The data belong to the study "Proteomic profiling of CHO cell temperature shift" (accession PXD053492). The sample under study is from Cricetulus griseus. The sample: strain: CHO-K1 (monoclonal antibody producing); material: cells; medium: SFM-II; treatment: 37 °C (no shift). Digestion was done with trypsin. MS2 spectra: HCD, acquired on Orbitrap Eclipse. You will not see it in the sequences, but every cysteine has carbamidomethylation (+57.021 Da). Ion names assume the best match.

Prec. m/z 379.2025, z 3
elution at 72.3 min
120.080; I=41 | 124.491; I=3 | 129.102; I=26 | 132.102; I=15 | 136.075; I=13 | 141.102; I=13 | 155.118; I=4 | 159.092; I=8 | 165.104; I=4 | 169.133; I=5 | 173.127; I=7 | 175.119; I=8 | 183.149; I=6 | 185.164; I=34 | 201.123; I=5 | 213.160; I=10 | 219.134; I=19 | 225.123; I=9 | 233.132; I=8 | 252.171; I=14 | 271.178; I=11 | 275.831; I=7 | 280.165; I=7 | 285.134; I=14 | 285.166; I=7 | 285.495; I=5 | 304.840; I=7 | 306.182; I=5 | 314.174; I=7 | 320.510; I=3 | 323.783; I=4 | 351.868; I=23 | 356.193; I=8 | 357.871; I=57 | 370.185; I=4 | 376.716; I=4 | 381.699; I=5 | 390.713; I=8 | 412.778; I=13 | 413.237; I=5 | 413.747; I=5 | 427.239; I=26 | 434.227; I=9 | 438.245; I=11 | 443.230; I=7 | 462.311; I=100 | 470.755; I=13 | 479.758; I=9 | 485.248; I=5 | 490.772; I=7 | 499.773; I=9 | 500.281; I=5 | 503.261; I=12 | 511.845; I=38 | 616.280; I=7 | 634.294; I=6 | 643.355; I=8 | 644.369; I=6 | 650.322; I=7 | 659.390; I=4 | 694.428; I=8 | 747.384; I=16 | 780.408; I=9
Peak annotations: 132.102 y1 +L, 219.134 y2 +S, 356.193 y3 +H, 503.261 y4 +F, 650.322 y5 +F, 747.384 y6 +P, 438.245 y7^2+ +K, 780.408 b6, 390.713 b6^2+, 201.123 y2-H2O, 485.248 y4-H2O, 381.699 b6-H2O^2+, 233.132 a2, 357.871 precursor-CH4SO^3+, 120.080 immonium F
Shortlist:
  M[Oxidation]IKPFFHSL [high]
Molecular formula: C55H82N12O12S | Calculated mass: 1134.5896 Da | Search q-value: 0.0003 | Peptide ends: one end was not made by the enzyme | Order not fixed by the main ion series: M1-I2